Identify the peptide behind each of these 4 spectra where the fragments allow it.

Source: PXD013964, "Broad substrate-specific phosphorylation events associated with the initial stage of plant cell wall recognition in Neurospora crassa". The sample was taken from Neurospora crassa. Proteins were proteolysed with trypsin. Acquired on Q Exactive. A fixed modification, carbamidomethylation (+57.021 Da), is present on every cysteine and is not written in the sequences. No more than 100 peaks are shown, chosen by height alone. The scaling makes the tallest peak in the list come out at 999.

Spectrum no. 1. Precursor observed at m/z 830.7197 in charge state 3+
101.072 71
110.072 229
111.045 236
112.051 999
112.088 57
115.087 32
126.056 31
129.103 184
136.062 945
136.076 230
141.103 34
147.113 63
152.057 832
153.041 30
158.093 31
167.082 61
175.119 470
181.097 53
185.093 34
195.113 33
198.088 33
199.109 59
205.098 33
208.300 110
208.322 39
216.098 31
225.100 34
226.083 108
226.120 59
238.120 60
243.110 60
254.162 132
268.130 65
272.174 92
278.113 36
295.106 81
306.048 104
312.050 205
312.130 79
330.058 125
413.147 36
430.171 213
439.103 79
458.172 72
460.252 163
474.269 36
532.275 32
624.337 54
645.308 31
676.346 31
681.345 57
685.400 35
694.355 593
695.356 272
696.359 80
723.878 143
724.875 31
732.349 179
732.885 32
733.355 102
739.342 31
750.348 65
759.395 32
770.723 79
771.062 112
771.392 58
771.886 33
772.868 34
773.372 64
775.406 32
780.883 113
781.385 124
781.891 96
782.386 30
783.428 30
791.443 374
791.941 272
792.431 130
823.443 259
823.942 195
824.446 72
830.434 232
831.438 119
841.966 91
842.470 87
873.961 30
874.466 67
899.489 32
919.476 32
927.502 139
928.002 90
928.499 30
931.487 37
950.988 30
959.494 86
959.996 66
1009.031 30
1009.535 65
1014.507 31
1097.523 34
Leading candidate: QNS(ph)YGNTPSTISM(ox)TARPTPSKR (confidence 70%); else QNSY(ph)GNTPSTISM(ox)TARPTPSKR (confidence 20%)
Annotation (best match): y1 at 175.119; y6 at 685.400; y11 2+ at 624.337; y15 2+ at 823.443; y16 2+ at 873.961; y18 2+ at 959.494; y19 3+ at 694.355; b2 at 243.110; y1-NH3 at 158.093; y15-CH4SO 2+ at 791.443; y16-CH4SO 2+ at 841.966; y18-CH4SO 2+ at 927.502; y18-NH3 2+ at 950.988; b2-H2O at 225.100; b2-NH3 at 226.083; b3-H3PO4 at 312.130; a1 at 101.072; R-NH3 immonium at 112.088; Y immonium at 136.076; y15-CH4SO 2+ M+1 at 791.941; y15 2+ M+1 at 823.942; y15 2+ M+2 at 824.446; y16-CH4SO 2+ M+1 at 842.470; y18-CH4SO 2+ M+1 at 928.002; y18-CH4SO 2+ M+2 at 928.499; y18 2+ M+1 at 959.996

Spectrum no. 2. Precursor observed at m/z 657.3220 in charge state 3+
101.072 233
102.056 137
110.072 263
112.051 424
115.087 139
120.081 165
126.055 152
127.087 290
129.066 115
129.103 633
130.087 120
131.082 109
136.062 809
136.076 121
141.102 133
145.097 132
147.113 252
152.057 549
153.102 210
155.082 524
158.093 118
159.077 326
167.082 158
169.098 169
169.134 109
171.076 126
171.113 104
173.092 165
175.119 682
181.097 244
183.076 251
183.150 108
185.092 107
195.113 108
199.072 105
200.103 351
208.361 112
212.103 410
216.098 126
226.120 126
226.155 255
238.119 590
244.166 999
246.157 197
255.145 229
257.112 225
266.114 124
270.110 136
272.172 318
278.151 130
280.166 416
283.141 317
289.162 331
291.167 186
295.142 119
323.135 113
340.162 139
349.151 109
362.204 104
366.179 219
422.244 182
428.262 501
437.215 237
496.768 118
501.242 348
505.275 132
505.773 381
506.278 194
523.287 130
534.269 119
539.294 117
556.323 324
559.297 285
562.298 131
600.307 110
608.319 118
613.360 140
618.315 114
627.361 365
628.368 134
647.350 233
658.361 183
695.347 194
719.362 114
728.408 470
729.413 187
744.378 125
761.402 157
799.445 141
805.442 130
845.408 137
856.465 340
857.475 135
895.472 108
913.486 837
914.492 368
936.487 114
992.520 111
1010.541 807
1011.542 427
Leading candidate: AQT(ph)GPPLNTPGGATAQGPVR (confidence 95%)
Precursor mass error: +1.2 ppm
Intensity explained: 40%
Annotation: y1 at 175.119; y4 at 428.262; y5 at 556.323; y6 at 627.361; y7 at 728.408; y8 at 799.445; y9 at 856.465; y10 at 913.486; y11 at 1010.541; y11 2+ at 505.773; b2 at 200.103; y1-NH3 at 158.093; y5-NH3 at 539.294; y10-H2O at 895.472; y11-H2O at 992.520; y11-H2O 2+ at 496.768; b2-NH3 at 183.076; b3-H3PO4 at 283.141; b4-H3PO4 at 340.162; b5-H3PO4 at 437.215; b6-H3PO4 at 534.269; b7-H3PO4 at 647.350; b8-H3PO4 at 761.402; int. PGG at 212.103; int. PPLN at 422.244; int. PPLNT at 523.287; Q immonium at 101.072; y11 2+ M+1 at 506.278; y6 M+1 at 628.368; y7 M+1 at 729.413; y9 M+1 at 857.475; y10 M+1 at 914.492; y11 M+1 at 1011.542

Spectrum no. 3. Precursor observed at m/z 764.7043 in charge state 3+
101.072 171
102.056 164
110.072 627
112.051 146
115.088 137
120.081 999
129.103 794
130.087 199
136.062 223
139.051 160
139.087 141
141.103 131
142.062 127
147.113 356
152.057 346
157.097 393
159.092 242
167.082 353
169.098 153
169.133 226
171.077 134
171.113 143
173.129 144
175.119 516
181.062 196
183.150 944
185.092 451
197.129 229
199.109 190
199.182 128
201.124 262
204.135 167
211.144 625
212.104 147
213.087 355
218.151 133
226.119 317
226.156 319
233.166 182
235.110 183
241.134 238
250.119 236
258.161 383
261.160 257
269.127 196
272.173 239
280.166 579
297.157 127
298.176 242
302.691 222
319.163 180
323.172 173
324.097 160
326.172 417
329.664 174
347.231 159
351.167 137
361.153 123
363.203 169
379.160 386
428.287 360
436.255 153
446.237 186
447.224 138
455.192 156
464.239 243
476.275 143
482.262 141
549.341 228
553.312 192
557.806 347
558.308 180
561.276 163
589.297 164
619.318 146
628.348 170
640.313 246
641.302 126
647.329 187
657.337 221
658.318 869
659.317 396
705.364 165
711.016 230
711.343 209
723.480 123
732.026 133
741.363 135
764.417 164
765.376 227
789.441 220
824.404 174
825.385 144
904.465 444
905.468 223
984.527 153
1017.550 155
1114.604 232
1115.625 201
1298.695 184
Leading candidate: (ac)-SS(ph)PTPLSTTPSPLDAEIESLK (confidence 30%); else (ac)-SSPT(ph)PLSTTPSPLDAEIESLK (confidence 30%); else (ac)-SSPTPLSTT(ph)PSPLDAEIESLK (confidence 10%); else (ac)-SSPTPLSTTPS(ph)PLDAEIESLK (confidence 10%)
Annotation (best match): y1 at 147.113; y3 at 347.231; y4 at 476.275; y7 at 789.441; y8 at 904.465; y9 at 1017.550; y10 at 1114.604; y10 2+ at 557.806; y12 at 1298.695; y1-H2O at 129.103; y1-NH3 at 130.087; a1 at 102.056; y10 2+ M+1 at 558.308; y8 M+1 at 905.468

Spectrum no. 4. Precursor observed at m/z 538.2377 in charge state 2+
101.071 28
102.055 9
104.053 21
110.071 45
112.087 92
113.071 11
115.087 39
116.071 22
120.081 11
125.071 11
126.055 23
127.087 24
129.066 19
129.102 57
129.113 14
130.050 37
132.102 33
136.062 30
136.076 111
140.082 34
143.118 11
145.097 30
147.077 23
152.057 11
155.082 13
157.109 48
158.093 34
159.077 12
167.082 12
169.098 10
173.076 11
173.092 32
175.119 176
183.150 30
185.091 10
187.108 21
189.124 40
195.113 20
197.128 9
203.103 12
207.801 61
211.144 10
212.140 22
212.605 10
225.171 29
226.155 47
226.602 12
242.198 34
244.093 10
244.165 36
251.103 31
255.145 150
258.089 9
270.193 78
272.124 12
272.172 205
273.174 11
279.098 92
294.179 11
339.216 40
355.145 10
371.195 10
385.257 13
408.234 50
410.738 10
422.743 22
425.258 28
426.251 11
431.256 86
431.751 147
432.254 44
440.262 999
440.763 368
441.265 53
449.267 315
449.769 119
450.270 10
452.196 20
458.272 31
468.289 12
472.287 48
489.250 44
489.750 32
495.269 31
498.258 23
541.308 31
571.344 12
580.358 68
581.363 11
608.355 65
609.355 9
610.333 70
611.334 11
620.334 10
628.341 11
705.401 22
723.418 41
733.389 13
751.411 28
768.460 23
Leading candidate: RIS(ph)S(ph)SLPR (confidence 85%); else RIS(ph)SS(ph)LPR (confidence 15%)
Precursor mass error: -1.5 ppm
Intensity explained: 21%
Annotation (best match): y1 at 175.119; y2 at 272.172; y3 at 385.257; y4 at 472.287; b2 at 270.193; y1-H2O at 157.109; y1-NH3 at 158.093; y2-NH3 at 255.145; y5-H3PO4 at 541.308; b3-H3PO4 at 339.216; a1 at 129.113; a2 at 242.198; parent-H3PO4 2+ at 489.250; R-NH3 immonium at 112.087; y2 M+1 at 273.174; parent-H3PO4 2+ M+1 at 489.750